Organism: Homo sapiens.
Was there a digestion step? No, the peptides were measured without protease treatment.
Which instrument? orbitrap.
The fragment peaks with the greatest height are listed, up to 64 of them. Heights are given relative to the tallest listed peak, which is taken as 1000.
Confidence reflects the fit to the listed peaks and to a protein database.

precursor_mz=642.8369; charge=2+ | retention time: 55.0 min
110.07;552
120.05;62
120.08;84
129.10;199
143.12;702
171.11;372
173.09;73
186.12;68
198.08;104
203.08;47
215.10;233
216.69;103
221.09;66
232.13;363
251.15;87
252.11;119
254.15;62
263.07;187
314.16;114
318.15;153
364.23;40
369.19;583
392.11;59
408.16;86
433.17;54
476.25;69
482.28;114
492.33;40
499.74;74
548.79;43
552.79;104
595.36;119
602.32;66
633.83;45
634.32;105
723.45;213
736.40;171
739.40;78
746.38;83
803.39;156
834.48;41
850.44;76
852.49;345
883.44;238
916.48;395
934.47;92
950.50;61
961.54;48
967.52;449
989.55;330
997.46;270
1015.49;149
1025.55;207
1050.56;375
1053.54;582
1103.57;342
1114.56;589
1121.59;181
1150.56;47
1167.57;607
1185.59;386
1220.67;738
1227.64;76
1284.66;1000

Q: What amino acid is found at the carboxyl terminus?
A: Valine, i.e. V.

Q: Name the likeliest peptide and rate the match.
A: GLM[Oxidation]DEKLLHNV
Estimated confidence: 99%

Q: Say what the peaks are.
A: imm H 110.07, a2 143.12, b2 171.11, y2-NH3 215.10, y2 232.13, internal LH 251.15, internal HN 252.11, b3-CH4SO 254.15, internal M[Oxidation]D 263.07, b3 318.15, internal LLH 364.23, y3 369.19, internal M[Oxidation]DE 392.11, b4 433.17, y4 482.28, internal KLLH 492.33, y5 595.36, p-H2O++ 633.83, p-NH3++ 634.32, y6 723.45, b7-CH4SO 739.40, b7 803.39, y7-H2O 834.48, y7 852.49, b8 916.48, y8-NH3 950.50, y8 967.52, b9-CH4SO 989.55, a9 1025.55, y9-CH4SO 1050.56, b9 1053.54, y9 1114.56, b10-NH3 1150.56, b10 1167.57, y10 1227.64, p 1284.66

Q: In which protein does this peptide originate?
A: Microtubule-actin cross-linking factor 1, isoforms 1/2/3/4/5 (MACF1, Q9UPN3), residues 2358 to 2368.

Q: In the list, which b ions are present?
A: b2, b3, b4, b7, b8, b9 and b10.